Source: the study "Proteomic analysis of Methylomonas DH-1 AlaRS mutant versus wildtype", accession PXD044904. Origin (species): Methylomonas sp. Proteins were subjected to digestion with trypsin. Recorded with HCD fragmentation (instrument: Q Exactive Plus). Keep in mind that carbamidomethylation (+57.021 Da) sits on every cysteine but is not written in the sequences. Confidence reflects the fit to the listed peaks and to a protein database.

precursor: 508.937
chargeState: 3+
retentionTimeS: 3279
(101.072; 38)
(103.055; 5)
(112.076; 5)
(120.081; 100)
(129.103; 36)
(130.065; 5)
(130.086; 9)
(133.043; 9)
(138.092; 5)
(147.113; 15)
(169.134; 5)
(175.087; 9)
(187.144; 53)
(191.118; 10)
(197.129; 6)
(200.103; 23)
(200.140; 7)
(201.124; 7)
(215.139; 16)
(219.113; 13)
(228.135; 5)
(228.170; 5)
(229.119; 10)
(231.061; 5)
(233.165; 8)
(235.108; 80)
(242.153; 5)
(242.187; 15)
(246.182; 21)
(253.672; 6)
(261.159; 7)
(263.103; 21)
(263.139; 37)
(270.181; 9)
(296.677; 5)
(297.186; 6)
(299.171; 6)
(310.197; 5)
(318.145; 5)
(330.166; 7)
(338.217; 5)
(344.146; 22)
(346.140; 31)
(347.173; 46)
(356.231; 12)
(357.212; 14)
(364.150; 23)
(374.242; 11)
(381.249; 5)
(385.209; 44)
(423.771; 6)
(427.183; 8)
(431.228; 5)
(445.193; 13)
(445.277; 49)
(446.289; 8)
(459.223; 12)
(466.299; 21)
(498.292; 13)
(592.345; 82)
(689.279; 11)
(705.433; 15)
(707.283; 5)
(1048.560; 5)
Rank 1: DFTIDDLIFAQVK, high, 99%
PTMs: none
Elemental formula: C71H109N15O22
Matched intensity: 78%
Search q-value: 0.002
Precursor neutral mass: 1523.789 Da
Fragment ions: 147.11 y1; 246.18 y2; 374.24 y3; 445.28 y4; 592.35 y5; 296.68 y5^2; 705.43 y6; 1048.56 y9; 263.10 b2; 364.15 b3; 707.28 b6; 129.10 y1-H2O; 130.09 y1-NH3; 228.17 y2-H2O; 356.23 y3-H2O; 357.21 y3-NH3; 346.14 b3-H2O; 459.22 b4-H2O; 689.28 b6-H2O; 235.11 a2; 187.14 internal TI-CO; 191.12 internal FA-CO; 197.13 internal TI-H2O; 200.10 internal AQ; 200.14 internal QV-CO; 201.12 internal ID-CO; 215.14 internal TI; 219.11 internal FA; 228.14 internal QV; 229.12 internal ID; 231.06 internal DD; 233.17 internal IF-CO; 261.16 internal IF; 299.17 internal AQV; 330.17 internal TID; 344.15 internal IDD; 347.17 internal FAQ; 445.19 internal TIDD; 101.07 immonium Q; 120.08 immonium F